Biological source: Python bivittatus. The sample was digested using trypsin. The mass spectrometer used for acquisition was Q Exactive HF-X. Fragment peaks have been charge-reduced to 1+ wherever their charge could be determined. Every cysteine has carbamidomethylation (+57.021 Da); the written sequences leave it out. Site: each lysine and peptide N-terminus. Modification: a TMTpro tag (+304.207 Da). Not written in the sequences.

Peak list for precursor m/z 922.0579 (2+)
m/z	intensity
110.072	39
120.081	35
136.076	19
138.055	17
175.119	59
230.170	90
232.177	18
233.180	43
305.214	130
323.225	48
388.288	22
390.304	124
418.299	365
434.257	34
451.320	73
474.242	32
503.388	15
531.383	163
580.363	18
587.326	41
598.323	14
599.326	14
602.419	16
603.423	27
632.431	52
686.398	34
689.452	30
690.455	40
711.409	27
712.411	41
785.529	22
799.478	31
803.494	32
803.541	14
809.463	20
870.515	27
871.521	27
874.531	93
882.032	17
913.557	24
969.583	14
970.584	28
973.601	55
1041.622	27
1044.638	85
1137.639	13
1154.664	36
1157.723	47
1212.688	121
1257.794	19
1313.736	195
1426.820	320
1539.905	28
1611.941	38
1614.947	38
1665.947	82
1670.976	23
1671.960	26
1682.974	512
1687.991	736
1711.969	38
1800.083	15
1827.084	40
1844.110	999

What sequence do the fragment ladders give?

Precursor at m/z 922.0579 and 2+, hence neutral mass 1842.101 Da.

For the y series, read from the C-terminus and start from water plus a proton (19.018):
y1 175.119: +156.101 = R
y ion 474.242: +299.123 = a stretch of undetermined residues
y ion 587.326: +113.084 = L/I
y ion 686.398: +99.072 = V
y ion 799.478: +113.080 = L/I
y ion 870.515: +71.037 = A
y ion 969.583: +99.068 = V
y ion 1154.664: +185.081 = possibly A + N, or G + Q
How far from the last y ion to MH+? 688.44 = a stretch of undetermined residues

b ions in order from the N-terminus, measured from a proton (1.007):
b1 418.299: +417.292 = L/I with the terminal +304.21
b2 531.383: +113.084 = L/I
b3 632.431: +101.048 = T
b4 689.452: +57.021 = G
b5 803.494: +114.042 = N
b6 874.531: +71.037 = A
b7 973.601: +99.070 = V
b8 1044.638: +71.037 = A
b9 1157.723: +113.085 = L/I

Reading, N- to C-terminus: LLTGNAVALVL<gap 299.123>R (unresolved stretches are given as masses). Each L may be isoleucine.

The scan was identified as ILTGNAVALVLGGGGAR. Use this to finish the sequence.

299.123 = GGGGA (calculated 299.123)
Its calculated mass is 1842.101 Da, and the precursor gives 1842.101.

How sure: high
Explained peaks:
m/z 175.119: y1
m/z 305.214: cleaved tag
m/z 390.304: a1
m/z 418.299: b1
m/z 474.242: y6
m/z 503.388: a2
m/z 531.383: b2
m/z 587.326: y7
m/z 632.431: b3
m/z 686.398: y8
m/z 689.452: b4
m/z 799.478: y9
m/z 803.494: b5
m/z 870.515: y10
m/z 871.521: y10 M+1
m/z 874.531: b6
m/z 969.583: y11
m/z 973.601: b7
m/z 1044.638: b8
m/z 1137.639: y13-NH3
m/z 1154.664: y13
m/z 1157.723: b9